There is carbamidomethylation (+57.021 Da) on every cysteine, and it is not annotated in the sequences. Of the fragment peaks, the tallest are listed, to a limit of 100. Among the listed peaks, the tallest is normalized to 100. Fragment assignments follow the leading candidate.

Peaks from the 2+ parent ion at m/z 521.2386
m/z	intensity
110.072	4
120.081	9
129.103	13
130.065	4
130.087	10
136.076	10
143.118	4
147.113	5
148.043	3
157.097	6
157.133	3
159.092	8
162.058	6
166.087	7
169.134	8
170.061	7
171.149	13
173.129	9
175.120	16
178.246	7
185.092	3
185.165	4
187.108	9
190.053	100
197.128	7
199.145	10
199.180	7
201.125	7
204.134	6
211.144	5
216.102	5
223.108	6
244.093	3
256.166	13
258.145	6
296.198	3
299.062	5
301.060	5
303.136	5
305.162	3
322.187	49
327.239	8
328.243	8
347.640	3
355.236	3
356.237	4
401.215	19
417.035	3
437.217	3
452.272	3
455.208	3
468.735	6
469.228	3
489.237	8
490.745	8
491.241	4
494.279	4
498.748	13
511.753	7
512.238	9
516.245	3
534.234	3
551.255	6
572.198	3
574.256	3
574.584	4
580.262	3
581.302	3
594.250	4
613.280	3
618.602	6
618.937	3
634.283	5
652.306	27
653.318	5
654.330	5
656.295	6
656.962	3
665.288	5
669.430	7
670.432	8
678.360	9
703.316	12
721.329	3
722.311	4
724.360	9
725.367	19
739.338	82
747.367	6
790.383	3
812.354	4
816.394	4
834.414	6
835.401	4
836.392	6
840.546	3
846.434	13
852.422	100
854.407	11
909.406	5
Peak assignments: 175.120 (y1 +R) | 322.187 (y2 +F) | 437.217 (y3 +D) | 551.255 (y4 +N) | 652.306 (y5 +T) | 739.338 (y6 +S) | 852.422 (y7 +I) | 190.053 (b1 +(+42.01)-M(+15.99)) | 303.136 (b2 +I) | 305.162 (y2-NH3) | 534.234 (y4-NH3) | 721.329 (y6-H2O) | 722.311 (y6-NH3) | 834.414 (y7-H2O) | 835.401 (y7-NH3) | 162.058 (a1) | 489.237 (prec-CH4SO++) | 173.129 (internal-IS-CO) | 201.125 (internal-IS) | 120.081 (immonium F)
Top candidate: (+42.01)-M(+15.99)ISTNDFR 0.99
Modifications: acetylation on the N-terminus and oxidation on M1 | Formula: C43H68N12O16S | Monoisotopic mass: 1040.4597 Da | Source protein: Elongation factor P (efp, Q2RI92) | Protein positions: 1-8 | Taxon: Moorella thermoacetica | Residues the ladder does not order: none

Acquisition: Organism(s): Moorella thermoacetica ATCC 39073. Experimental condition: strain: ATCC 39073. Enzyme used for proteolysis: trypsin. Setup: Orbitrap Fusion Lumos, HCD.